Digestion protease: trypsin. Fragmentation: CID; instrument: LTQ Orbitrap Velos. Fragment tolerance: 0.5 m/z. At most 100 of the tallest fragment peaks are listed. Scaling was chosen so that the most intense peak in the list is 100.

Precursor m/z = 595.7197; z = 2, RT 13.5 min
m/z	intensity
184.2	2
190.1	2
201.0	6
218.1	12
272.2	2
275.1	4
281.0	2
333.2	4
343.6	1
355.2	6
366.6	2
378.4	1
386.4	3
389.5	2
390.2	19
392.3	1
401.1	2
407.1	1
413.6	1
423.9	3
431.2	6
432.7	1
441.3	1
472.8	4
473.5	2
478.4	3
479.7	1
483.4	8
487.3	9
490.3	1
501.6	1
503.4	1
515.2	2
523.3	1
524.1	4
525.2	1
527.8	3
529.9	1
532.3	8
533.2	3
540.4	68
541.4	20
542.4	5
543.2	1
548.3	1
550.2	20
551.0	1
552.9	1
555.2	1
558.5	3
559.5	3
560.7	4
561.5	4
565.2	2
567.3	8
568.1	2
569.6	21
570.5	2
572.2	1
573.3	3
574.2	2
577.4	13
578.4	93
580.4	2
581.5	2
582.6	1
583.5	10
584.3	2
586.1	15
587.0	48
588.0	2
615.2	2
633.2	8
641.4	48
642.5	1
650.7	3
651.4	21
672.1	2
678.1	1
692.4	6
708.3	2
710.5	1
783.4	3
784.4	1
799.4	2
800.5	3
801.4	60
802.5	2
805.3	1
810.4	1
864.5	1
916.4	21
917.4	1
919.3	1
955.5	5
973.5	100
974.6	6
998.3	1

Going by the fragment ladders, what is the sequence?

Charge 2+ and m/z 595.7197 put the neutral mass of the precursor at 1189.425 Da.

y ladder (C-terminus first), start = water + proton (19.018):
y2 272.2: +253.2 = possibly P + R
y? 386.4: +114.2 = a mass that would fit N, or G + G
y? 483.4: +97.0 = a mass that would fit P
y? 540.4: +57.0 = G
y? 641.4: +101.0 = T
y? 801.4: +160.0 = C(+57.02)
y? 916.4: +115.0 = D
y? 973.5: +57.1 = G
How far from the last y ion to MH+? 216.9 = possibly C(+57.02) + G

b-ion ladder, read starting at the N-terminus, from a single proton (1.007):
b2 218.1: +217.1 = possibly C(+57.02) + G
b3 275.1: +57.0 = G
b4 390.2: +115.1 = D
b5 550.2: +160.0 = C(+57.02)
b6 651.4: +101.2 = T

Sequence with mass gaps: [217.1]GDC(+57.02)TG[97.0][114.2][253.2].

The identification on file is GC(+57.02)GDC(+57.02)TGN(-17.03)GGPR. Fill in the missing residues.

217.1 = GC(+57.02) (calculated 217.052)
97.0 = N(-17.03) (calculated 97.016)
114.2 = GG (calculated 114.043)
253.2 = PR (calculated 253.154)
Its calculated mass is 1189.424 Da, and the precursor gives 1189.425.

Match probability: 0.90
Fragment matches: {"y10": 973.5, "y6": 540.4, "y8": 801.4, "y7": 641.4, "precursor-H2O++": 587.0, "y9": 916.4, "b6": 651.4, "y6 isotope": 541.4, "b5": 550.2, "b4": 390.2, "b2": 218.1, "y10++": 487.3, "b6-H2O": 633.2, "b5-H2O": 532.3, "y5": 483.4, "y11++": 567.3, "y10 isotope": 974.6, "y10-H2O": 955.5, "b3": 275.1, "y8-H2O": 783.4, "y4": 386.4, "y2": 272.2, "y8 isotope": 802.5, "y7 isotope": 642.5, "y9 isotope": 917.4, "b5 isotope": 551.0}